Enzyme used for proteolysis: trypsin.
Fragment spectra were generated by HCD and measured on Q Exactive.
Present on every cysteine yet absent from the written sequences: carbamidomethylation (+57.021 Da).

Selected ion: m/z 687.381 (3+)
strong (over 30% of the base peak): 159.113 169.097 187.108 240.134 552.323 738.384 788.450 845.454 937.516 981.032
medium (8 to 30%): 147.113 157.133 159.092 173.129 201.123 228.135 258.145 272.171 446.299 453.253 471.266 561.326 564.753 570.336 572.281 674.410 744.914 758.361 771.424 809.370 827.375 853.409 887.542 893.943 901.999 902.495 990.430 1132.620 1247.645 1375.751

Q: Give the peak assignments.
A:
| m/z | ion |
|---|---|
| 147.113 | y(1) +K |
| 446.299 | y(4) +SLV |
| 561.326 | y(5) +D |
| 674.410 | y(6) +L |
| 788.450 | y(7) +N |
| 1132.620 | y(11) |
| 1247.645 | y(12) +D |
| 1375.751 | y(13) +K |
| 744.914 | y(14)²⁺ +L |
| 845.454 | y(16)²⁺ +NS |
| 901.999 | y(17)²⁺ +L |
| 937.516 | y(18)²⁺ +A |
| 981.032 | y(19)²⁺ +S |
| 187.108 | b(2) +VS |
| 258.145 | b(3) +A |
| 771.424 | y(7)-NH3 |
| 169.097 | b(2)-H2O |
| 240.134 | b(3)-H2O |
| 159.113 | a(2) |
| 173.129 | SL-CO internal |
| 201.123 | SL internal |
| 228.135 | LN internal |
| 902.495 | y(17)²⁺ 13C |

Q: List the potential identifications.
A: VSALNSLKDGSTVNLDSLVK
Confidence: 0.99

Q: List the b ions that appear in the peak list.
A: b2 and b3.

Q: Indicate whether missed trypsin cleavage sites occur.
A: No cut occurred after K8, so the count is 1.